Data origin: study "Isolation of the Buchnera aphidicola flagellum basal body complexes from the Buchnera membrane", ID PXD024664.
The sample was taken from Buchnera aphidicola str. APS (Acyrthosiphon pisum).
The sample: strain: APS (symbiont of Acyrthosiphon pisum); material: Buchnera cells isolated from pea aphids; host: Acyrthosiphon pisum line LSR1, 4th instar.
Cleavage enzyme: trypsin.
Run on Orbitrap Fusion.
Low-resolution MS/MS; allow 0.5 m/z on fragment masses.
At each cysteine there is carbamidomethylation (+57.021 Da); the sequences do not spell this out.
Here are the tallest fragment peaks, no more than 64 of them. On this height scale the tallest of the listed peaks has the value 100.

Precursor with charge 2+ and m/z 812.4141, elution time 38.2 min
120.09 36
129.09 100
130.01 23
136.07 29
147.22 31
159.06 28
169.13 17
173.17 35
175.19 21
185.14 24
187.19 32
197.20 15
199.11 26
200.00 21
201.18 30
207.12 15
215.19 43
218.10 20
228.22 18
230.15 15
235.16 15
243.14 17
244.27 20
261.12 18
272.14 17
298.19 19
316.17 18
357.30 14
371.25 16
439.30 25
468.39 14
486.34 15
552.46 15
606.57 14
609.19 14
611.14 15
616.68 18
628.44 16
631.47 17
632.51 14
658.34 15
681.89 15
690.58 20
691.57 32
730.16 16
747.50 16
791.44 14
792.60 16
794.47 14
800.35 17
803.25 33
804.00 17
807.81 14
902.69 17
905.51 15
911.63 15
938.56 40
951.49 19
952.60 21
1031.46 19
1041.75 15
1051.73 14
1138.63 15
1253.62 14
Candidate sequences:
* ELKDSIFCWQVAK (99%)
PTMs: only the fixed ones | Chemical formula: C74H114N18O21S | Mass error: +0.6 ppm | Intensity explained: 39% | Bonds covered: 9 of 12 | Protein match: Bifunctional purine biosynthesis protein PurH (purH, P57143) | Precursor neutral mass: 1622.814 Da | Order not fixed by the main ion series: E1-L2, W9-V11
Explained peaks:
129.09,y1-H2O
215.19,a2
938.56,y7
120.09,immonium F
803.25,precursor-H2O++
691.57,y11++
147.22,y1
201.18,y2-NH3
159.06,immonium W
218.10,y2
631.47,y5
243.14,b2
371.25,b3
1138.63,y9
486.34,b4
1253.62,y10
791.44,y6
468.39,b4-H2O
1051.73,y8